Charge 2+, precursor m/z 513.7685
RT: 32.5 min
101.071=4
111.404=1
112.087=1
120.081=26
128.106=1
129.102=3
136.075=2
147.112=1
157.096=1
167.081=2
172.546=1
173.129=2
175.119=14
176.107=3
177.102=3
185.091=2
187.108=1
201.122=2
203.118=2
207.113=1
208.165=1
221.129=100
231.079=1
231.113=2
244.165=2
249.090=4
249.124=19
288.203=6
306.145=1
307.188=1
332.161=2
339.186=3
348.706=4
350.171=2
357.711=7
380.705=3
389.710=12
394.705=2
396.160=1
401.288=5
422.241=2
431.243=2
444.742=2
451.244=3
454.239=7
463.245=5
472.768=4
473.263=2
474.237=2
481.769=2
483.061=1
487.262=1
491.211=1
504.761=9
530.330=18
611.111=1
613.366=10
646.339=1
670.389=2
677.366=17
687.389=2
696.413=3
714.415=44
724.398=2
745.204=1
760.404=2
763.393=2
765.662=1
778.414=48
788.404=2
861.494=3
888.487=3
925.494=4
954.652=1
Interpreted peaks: y1 +R (175.12), y2 +L (288.20), y3 +I (401.29), y4 +E (530.33), y5 +M(ox) (677.37), y5++ (339.19), y6 +T (778.41), y6++ (389.71), y7++ +F (463.25), b2 +TF (249.12), b3 +T (350.17), y5-CH4SO (613.37), y5-CH4SO++ (307.19), y6-CH4SO (714.42), y6-H2O (760.40), y6-CH4SO++ (357.71), y6-H2O++ (380.71), y7-CH4SO++ (431.24), y7-H2O++ (454.24), b2-H2O (231.11), b3-H2O (332.16), a2 (221.13), prec-CH4SO++ (481.77), prec-H2O++ (504.76), internal-TM(ox)-H2O (231.08), internal-TM(ox) (249.09), internal-FTM(ox) (396.16), imm(R-NH3) (112.09), imm(F) (120.08)
Interpretation: TFTM(ox)EILR
Chance of being right: 0.99
Modified residues: oxidation on M4
Elemental formula: C45H75N11O14S
Calculated mass: 1025.5216 Da
Precursor error: +0.9 ppm
Share of listed intensity explained: 81%
Protein match: Dystonin (DST, Q03001)
Residues: 5873-5880
Species: Homo sapiens
Observed mass: 1025.522 Da
Residues the ladder does not order: none

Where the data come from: The sample is from Homo sapiens. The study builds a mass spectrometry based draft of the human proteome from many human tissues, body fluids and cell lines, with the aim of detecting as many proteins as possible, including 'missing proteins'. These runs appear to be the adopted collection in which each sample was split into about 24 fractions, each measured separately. Digestion was done with trypsin. Precursor fragmentation: HCD.